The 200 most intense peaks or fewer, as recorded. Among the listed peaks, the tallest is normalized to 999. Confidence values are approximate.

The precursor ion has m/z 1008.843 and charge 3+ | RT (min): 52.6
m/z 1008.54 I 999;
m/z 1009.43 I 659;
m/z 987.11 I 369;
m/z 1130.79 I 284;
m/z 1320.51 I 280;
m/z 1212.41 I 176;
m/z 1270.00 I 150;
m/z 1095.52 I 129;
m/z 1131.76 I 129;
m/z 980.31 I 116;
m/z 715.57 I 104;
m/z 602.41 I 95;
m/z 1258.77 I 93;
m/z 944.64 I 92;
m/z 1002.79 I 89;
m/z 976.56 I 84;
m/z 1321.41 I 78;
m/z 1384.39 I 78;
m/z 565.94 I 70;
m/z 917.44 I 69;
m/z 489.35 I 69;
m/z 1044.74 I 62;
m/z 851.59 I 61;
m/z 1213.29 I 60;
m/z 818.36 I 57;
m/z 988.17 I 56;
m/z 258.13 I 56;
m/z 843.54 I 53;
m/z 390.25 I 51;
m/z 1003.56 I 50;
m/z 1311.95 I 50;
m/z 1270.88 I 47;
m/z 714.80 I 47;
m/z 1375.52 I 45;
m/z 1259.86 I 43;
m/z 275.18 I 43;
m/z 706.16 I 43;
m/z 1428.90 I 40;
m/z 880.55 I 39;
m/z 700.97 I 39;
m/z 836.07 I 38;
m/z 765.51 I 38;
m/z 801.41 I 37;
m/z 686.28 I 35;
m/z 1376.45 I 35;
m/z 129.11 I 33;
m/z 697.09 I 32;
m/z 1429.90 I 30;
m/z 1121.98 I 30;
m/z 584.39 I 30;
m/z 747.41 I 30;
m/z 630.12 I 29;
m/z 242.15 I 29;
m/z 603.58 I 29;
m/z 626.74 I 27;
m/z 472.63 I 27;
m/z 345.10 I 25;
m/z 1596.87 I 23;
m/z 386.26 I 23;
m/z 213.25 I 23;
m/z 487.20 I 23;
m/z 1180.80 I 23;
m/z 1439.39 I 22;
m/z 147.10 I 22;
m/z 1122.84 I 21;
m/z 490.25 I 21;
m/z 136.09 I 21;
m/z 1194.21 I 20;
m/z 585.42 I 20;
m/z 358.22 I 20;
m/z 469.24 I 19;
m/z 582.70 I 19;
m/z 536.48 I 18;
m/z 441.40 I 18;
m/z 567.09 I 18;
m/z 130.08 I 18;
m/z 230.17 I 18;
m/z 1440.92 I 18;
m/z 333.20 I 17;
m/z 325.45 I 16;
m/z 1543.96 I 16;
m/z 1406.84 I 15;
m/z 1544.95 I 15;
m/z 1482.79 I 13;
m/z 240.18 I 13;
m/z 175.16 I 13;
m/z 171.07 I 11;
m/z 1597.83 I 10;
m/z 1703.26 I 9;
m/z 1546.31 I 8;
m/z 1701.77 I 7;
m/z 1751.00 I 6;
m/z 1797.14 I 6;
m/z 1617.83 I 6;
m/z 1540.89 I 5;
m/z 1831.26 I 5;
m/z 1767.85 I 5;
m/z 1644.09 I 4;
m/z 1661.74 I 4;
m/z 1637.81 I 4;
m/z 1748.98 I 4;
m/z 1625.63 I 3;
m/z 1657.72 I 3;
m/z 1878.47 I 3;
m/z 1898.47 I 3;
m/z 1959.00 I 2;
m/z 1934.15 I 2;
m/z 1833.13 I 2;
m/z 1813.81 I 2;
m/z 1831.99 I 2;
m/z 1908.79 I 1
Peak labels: y10 or y21^2 (1130.79); y24^2 (1320.51); y22^2 or b23^2 (1212.41); y23^2 (1270.00); y20^2 (1095.52); y18^2 (980.31); y6 (715.57); y5 (602.41); y11 (1258.77); y8 (944.64); b19^2 (976.56); y25^2 (1384.39); y10^2 (565.94); y4 (489.35); y19^2 (1044.74); y16^2 (851.59); b3 (258.13); y7 (843.54); y3 (390.25); y11 iso1 (1259.86); y13 (1428.90); y24^3 (880.55); b7 (765.51); y1-18 (129.11); y13 iso1 (1429.90); b7-18 (747.41); y11^2 (630.12); y5 iso1 (603.58); b4 (386.26); b5 (487.20); y1 (147.10); y4 iso1 (490.25); immonium Y (136.09); a3 (230.17); y26^2 (1440.92); y14 (1543.96); y14 iso1 (1544.95); b3-18 (240.18)
Candidate sequences:
1. SGLQTDYATEKESADGLQGETQLLVSRK, probability 99%
Modifications: none; Formula: C127H210N36O49; Calculated monoisotopic mass: 3023.5047 Da; Intensity explained: 41%; Backbone bonds with an ion: 21 of 27; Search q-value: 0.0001; Source protein: Proliferation marker protein Ki-67 (MKI67, P46013); Location: 264-291

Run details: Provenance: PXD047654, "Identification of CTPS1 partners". In terms of species, the sample is from Homo sapiens. The study asks which proteins associate with the CTP synthetase CTPS1. GFP-tagged CTPS1 or GFP alone was stably expressed in CTPS1-knockout HEK293T cells and pulled down with anti-GFP beads for interactor identification by LC-MS/MS, with four independent samples per bait. Sample details: strain: HEK293T; material: cells; extract: GFP-Trap immunoprecipitate, on-bead tryptic digest. The digestion used trypsin. Fragment spectra were generated by HCD and measured on Orbitrap Fusion. Fragment m/z values are accurate only to about 0.5.